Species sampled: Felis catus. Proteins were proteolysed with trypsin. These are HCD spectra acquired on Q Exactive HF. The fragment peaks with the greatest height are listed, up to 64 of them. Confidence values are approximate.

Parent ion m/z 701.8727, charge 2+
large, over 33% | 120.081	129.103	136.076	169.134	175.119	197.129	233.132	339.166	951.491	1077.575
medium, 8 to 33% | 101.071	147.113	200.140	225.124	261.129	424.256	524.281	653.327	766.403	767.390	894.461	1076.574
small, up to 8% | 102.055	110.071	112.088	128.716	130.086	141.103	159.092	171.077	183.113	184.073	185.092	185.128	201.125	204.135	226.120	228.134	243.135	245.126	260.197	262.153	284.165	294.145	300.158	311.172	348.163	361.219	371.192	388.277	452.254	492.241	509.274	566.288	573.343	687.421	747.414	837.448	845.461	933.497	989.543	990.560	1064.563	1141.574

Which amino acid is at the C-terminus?
R, arginine.

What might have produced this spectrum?
(-17.03)-QINIGGALEYVSR (prob. 0.99)

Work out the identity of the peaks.
175.12 [y1], 262.15 [y2], 361.22 [y3], 524.28 [y4], 653.33 [y5], 766.40 [y6], 837.45 [y7], 894.46 [y8], 951.49 [y9], 1064.56 [y10], 225.12 [b2], 339.17 [b3], 452.25 [b4], 509.27 [b5], 566.29 [b6], 1141.57 [b11], 245.13 [y2-NH3], 933.50 [y9-H2O], 492.24 [b5-NH3], 197.13 [a2], 311.17 [a3], 424.26 [a4], 185.13 [int AL], 200.14 [int IN-CO], 228.13 [int IN], 243.14 [int LE], 371.19 [int GALE], 101.07 [imm. Q], 102.06 [imm. E], 112.09 [imm. R-NH3], 136.08 [imm. Y]

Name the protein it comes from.
Collagen type VI alpha 3 chain (COL6A3, A0ABI7X184), residues 1103 to 1115.